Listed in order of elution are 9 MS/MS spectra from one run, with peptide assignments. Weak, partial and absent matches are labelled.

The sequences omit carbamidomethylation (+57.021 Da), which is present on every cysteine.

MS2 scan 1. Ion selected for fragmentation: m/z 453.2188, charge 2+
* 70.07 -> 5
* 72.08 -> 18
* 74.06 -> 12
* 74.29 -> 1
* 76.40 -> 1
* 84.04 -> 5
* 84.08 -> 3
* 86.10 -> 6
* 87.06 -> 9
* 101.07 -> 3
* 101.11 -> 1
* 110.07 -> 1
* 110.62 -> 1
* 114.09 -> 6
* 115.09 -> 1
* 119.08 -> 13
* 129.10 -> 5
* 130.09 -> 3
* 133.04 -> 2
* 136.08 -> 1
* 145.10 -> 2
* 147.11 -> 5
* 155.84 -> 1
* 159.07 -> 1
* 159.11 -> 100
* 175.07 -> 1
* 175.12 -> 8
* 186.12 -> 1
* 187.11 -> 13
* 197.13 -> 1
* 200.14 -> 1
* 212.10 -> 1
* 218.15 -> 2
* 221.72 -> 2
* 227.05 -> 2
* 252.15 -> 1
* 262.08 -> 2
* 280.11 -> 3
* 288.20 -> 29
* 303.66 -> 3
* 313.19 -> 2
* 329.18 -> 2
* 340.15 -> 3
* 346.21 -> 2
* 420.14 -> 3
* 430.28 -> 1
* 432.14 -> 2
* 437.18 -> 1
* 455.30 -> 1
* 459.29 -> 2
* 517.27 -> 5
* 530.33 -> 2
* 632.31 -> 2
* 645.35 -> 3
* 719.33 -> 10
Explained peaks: imm V 72.08, imm L/I 86.10, imm N 87.06, a2 159.11, y1 175.12, b2 187.11, y2 288.20, internal-SDND 432.14, y4 517.27, y5 632.31, y6 719.33
Ranked matches:
* SVSDNDIR - 65%
* something else - 35%
Measured neutral mass: 904.423 Da
Likely co-fragmented peptide: TCDALQAK (2+), giving y1 147.11, y2 218.15, b2 262.08, y3 346.21, y4 459.29, y5 530.33, y6 645.35

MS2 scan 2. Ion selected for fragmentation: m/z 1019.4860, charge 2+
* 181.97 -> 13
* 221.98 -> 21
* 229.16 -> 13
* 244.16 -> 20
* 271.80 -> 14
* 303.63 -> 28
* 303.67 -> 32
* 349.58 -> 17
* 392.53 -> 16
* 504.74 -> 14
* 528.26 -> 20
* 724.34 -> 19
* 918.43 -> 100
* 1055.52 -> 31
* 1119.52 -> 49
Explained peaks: no assignments
Ranked matches: no confident match
Measured neutral mass: 2036.957 Da

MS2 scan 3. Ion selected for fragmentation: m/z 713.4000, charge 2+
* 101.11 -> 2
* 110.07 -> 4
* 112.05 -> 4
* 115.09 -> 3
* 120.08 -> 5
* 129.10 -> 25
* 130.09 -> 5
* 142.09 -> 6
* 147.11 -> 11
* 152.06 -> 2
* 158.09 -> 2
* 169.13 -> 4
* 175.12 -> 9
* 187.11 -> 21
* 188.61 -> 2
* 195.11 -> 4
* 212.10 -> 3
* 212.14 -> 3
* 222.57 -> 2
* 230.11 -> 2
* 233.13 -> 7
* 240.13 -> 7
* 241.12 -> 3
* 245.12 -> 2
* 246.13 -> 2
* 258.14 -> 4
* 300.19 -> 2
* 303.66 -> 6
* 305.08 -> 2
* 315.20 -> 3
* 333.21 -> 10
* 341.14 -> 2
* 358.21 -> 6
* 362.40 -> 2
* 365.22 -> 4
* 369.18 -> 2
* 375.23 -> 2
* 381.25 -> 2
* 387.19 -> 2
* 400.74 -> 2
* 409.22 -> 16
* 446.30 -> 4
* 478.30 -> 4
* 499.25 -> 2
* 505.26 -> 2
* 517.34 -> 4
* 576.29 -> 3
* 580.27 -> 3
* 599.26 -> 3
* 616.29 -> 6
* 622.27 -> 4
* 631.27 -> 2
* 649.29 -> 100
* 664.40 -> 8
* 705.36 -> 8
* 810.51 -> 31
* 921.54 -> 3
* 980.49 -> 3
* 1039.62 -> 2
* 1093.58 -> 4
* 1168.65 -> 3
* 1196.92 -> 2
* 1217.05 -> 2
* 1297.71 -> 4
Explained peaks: a1 101.11, y1-H2O 129.10, y1-NH3 130.09, y1 147.11, b2-H2O 240.13, b2-NH3 241.12, b2 258.14, b3-H2O 369.18, b3 387.19, y9 1039.62, y10 1168.65, y11 1297.71
Ranked matches:
* KEEIPVQEKTPK - 65%
* something else - 35%
Measured neutral mass: 1424.785 Da

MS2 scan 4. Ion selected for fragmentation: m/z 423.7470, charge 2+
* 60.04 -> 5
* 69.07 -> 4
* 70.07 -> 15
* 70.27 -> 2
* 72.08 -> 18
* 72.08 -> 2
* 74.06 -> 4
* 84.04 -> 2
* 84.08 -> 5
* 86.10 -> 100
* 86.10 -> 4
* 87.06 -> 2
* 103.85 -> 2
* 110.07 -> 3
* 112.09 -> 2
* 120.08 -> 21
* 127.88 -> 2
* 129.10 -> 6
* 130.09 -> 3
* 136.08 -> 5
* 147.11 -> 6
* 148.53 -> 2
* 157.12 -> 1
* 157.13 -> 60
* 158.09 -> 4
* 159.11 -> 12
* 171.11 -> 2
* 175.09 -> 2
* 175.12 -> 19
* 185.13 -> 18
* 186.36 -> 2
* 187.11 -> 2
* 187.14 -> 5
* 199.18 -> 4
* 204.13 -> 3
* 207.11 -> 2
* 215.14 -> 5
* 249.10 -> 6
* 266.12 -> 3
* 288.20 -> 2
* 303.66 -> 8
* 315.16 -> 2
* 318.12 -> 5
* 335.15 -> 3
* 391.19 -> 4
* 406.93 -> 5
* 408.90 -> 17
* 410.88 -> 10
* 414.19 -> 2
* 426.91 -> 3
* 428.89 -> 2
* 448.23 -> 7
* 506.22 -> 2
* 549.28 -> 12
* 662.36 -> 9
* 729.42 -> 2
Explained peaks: imm T 74.06, imm L/I 86.10, imm R-NH3 112.09, a2 157.13, y1-NH3 158.09, y1 175.12, b2 185.13, internal-IT-CO 187.14, internal-IT 215.14, y2-NH3 318.12, y2 335.15, y3 448.23, y4 549.28, y5 662.36
Ranked matches:
* AIITICR - 85%
* something else - 15%
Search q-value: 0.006
Measured neutral mass: 845.479 Da
Residues the ladder does not order: A1-I2

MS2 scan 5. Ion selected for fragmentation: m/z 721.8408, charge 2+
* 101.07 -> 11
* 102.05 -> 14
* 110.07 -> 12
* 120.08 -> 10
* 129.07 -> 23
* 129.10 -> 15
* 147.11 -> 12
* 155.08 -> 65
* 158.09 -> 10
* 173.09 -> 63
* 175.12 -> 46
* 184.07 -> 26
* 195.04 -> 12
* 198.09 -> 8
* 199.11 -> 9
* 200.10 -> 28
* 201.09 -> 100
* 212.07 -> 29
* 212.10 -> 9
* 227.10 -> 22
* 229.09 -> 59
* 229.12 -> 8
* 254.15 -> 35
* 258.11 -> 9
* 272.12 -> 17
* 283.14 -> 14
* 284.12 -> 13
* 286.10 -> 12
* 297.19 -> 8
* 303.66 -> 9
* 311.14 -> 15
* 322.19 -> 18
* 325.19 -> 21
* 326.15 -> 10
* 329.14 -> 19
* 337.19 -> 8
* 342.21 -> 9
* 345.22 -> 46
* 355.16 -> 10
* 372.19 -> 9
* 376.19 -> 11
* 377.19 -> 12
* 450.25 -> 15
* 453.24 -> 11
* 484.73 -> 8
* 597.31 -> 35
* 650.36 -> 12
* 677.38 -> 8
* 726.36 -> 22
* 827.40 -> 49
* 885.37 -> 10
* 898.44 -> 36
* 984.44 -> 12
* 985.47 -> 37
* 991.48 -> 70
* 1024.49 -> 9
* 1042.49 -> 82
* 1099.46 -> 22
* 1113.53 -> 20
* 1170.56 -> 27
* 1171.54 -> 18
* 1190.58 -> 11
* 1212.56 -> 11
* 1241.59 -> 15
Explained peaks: no assignments
Ranked matches: no peptide assigned
Measured neutral mass: 1441.667 Da

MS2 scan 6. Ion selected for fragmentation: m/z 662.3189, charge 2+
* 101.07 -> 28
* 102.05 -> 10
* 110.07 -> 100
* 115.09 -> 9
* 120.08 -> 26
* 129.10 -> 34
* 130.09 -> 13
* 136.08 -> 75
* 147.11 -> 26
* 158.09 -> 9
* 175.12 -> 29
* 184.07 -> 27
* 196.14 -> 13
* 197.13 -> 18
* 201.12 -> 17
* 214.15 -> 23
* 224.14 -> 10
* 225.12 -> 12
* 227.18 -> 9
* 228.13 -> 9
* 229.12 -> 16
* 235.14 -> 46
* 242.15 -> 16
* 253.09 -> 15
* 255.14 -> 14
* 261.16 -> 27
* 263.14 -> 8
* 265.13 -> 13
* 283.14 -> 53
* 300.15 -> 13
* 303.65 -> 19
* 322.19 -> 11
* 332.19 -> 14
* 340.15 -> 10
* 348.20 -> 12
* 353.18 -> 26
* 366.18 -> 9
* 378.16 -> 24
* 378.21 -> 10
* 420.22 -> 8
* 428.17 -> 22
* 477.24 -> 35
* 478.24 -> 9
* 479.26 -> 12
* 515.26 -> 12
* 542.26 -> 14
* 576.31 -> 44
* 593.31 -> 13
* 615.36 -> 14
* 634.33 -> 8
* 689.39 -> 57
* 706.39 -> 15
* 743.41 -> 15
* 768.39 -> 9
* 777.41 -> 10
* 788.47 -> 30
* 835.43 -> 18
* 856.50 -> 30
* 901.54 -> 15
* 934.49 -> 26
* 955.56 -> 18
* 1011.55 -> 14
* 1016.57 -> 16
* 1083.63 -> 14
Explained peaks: no assignments
Ranked matches: unknown
Measured neutral mass: 1322.623 Da

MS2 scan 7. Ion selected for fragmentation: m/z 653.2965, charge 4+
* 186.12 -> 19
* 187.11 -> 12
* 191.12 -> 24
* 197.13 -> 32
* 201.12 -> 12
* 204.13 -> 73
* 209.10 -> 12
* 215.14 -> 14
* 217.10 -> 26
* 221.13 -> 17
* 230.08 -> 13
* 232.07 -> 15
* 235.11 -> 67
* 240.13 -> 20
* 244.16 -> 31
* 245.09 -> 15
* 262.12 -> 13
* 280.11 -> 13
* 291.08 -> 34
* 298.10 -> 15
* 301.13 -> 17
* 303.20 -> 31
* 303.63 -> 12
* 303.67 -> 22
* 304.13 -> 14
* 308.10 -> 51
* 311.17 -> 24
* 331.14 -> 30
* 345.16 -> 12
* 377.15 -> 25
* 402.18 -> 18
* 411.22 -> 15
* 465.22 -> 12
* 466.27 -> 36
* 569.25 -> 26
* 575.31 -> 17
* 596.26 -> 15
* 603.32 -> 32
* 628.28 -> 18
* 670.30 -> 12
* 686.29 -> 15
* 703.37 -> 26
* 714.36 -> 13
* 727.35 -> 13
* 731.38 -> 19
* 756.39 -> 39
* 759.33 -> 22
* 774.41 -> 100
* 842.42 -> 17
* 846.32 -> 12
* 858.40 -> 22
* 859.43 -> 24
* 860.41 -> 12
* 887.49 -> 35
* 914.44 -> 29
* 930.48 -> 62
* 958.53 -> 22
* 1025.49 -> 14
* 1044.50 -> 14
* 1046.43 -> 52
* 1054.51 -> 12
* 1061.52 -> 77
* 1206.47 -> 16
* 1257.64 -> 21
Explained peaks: y2-H2O 186.12, y2-NH3 187.11, y2 204.13, a2 280.11, y3 303.20, b2 308.10, internal-MAQ 331.14, internal-FND 377.15, internal-AQQH 465.22, y4 466.27, y5 603.32, y6-NH3 714.36, y6 731.38, y7-NH3 842.42, y7 859.43, y8 930.48, y9-NH3 1044.50, y9 1061.52, y11 1257.64
Ranked matches:
* FCSLCHATFNDPVMAQQHYVGK - 90%
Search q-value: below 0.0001
Measured neutral mass: 2609.157 Da
Residues the ladder does not order: F1-C2, S3-D11, P12-V13, G21-K22

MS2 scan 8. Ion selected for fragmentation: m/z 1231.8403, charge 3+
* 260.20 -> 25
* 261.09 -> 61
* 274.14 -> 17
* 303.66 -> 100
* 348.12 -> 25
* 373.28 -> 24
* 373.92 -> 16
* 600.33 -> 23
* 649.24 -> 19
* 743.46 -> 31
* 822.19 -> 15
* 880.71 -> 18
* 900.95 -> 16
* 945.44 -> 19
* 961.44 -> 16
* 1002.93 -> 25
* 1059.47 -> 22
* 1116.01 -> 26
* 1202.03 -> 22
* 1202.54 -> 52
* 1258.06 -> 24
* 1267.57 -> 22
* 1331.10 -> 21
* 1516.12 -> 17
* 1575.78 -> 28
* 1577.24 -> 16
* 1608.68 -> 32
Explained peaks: no assignments
Ranked matches: no confident match
Measured neutral mass: 3692.499 Da

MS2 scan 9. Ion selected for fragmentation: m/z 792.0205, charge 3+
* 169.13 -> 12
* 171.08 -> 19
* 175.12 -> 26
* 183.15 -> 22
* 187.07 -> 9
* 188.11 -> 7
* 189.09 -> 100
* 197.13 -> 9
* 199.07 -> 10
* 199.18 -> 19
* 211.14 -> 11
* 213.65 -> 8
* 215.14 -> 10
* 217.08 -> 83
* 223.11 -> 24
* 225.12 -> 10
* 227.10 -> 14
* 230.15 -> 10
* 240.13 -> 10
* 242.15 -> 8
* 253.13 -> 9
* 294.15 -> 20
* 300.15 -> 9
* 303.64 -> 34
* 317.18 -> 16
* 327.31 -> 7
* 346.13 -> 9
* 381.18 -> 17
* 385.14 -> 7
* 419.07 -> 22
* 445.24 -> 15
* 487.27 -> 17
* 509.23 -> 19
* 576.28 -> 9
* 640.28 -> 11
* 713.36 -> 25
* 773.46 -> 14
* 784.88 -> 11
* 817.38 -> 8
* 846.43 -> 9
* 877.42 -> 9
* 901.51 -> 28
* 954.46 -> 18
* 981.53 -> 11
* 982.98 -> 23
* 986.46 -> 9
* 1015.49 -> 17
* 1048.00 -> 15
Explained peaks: a2 189.09, b2-H2O 199.07, b2 217.08, y2-CH4SO 230.15, y2 294.15, y3-CH4SO 317.18, b3 346.13, y3 381.18, b4-H2O 385.14, y5-CH4SO 445.24, y5 509.23, y6-CH4SO 576.28, y6 640.28, y17-CH4SO++ 954.46, y17++ 986.46
Ranked matches:
* SEEGPGWTILRDDFMMGASM(+15.99)K - 90%
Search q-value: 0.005
Measured neutral mass: 2373.040 Da
Residues the ladder does not order: S1-E2, P5-M15, G17-A18, M20-K21

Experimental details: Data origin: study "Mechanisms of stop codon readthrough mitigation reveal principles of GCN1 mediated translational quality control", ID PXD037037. Species in the dataset: Caenorhabditis elegans and Homo sapiens. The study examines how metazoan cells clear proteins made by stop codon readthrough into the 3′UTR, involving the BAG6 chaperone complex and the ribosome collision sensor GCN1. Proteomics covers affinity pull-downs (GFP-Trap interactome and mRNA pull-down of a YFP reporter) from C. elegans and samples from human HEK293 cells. The digestion used trypsin. Precursors were fragmented using HCD; instrument: Q Exactive HF.